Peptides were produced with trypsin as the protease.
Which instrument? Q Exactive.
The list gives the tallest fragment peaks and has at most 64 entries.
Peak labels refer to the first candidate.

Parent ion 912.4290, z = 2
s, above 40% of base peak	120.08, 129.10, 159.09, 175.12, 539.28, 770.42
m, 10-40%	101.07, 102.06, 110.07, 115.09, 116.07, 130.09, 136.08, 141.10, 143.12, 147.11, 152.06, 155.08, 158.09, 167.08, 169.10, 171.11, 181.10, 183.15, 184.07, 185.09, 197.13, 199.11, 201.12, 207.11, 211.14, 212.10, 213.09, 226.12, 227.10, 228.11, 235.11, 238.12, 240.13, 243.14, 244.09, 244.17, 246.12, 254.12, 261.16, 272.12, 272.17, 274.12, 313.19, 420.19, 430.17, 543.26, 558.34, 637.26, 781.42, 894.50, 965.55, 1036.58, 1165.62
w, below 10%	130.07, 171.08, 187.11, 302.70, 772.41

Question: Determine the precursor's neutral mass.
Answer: 1822.843 Da, from (m/z − 1.00728) × 2.

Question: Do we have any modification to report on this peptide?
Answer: Yes: phosphorylation on S14.

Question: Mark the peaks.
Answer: 147.11 y_1 +K | 244.17 y_2 +P | 637.26 y_5 +PES[Phospho] | 129.10 y_1-H2O | 130.09 y_1-NH3 | 313.19 y_3-H3PO4 | 539.28 y_5-H3PO4 | 781.42 y_7-H3PO4 | 894.50 y_8-H3PO4 | 965.55 y_9-H3PO4 | 1036.58 y_10-H3PO4 | 1165.62 y_11-H3PO4 | 244.09 b_3-H2O | 430.17 b_4-H2O | 543.26 b_5-H2O | 254.12 int. EAA-H2O | 272.12 int. EAA | 102.06 immonium E | 159.09 immonium W

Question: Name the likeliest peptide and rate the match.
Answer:
#1 SSSWLEAALNKPES[Phospho]PK (prob. 99%)

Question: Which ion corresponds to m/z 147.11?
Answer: That's y_1 at m/z 147.11, in other words the last residue (K), charge 1+.